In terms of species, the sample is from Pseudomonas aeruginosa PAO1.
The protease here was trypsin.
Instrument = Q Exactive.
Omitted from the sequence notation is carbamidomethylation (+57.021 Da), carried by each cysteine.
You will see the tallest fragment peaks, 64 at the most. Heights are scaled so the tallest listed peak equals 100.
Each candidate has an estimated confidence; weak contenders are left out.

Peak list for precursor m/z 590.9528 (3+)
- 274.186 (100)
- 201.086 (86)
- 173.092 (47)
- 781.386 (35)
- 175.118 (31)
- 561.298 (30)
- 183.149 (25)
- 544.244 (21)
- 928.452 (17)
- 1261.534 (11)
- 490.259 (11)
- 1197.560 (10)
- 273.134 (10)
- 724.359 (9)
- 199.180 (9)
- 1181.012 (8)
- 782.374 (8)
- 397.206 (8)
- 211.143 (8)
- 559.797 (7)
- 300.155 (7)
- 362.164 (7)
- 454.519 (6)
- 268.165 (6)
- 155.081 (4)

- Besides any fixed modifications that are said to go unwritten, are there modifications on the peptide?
  Yes (oxidation on M8).

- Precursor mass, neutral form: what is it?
  1769.837 Da, calculated as (m/z − 1.00728) × 3.

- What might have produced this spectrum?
    AEVPLGEM(ox)FGYATDVR (confident)

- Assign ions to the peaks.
  y1	175.118
y2	274.186
y4	490.259
y5	561.298
y6	724.359
y7	781.386
y8	928.452
y11	1261.534
b2	201.086
b3	300.155
b4	397.206
a2	173.092
PL-CO internal	183.149
PL internal	211.143
PLG internal	268.165
PLGEM(ox) internal	544.244